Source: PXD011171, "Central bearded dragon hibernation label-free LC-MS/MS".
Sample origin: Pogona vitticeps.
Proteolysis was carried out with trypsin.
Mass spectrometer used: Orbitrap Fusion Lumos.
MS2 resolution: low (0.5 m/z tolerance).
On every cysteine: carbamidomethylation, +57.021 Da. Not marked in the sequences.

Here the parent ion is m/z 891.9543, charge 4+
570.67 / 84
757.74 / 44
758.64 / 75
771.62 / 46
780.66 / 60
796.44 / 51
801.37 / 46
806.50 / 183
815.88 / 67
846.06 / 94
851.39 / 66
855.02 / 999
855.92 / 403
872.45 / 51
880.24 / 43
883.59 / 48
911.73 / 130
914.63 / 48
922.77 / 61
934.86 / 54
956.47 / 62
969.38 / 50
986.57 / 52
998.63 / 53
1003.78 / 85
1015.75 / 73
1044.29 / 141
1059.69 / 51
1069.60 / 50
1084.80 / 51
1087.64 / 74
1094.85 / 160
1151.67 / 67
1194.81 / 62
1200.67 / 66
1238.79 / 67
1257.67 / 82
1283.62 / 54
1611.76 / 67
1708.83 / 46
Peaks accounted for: 1200.67 y_10, 1257.67 y_11, 1611.76 y_15, 806.50 y_15²⁺, 1708.83 y_16, 855.02 y_16²⁺, 911.73 y_17²⁺, 1003.78 y_19²⁺, 986.57 b_10, 1087.64 b_11, 1283.62 b_13, 780.66 b_15²⁺, 815.88 b_16²⁺, 872.45 b_17²⁺, 846.06 y_16-H2O²⁺, 1069.60 b_11-H2O
ID: ATKSPDEGAETPVYLALLPPGAEGPHGQYVSEKR
P(correct): 0.90
PTMs: none; Calculated monoisotopic mass: 3563.7896 Da; Intensity explained: 53%; Backbone bonds with an ion: 10 of 33; Source protein: carbonyl reductase (NADPH) (LOC110076832, A0A6J0TFR2); Position in protein: 239-272; Neutral mass: 3563.788 Da; Residues whose order the peaks leave open: A1-E10, P12-V13, Y14-L15, P20-E23, P25-R34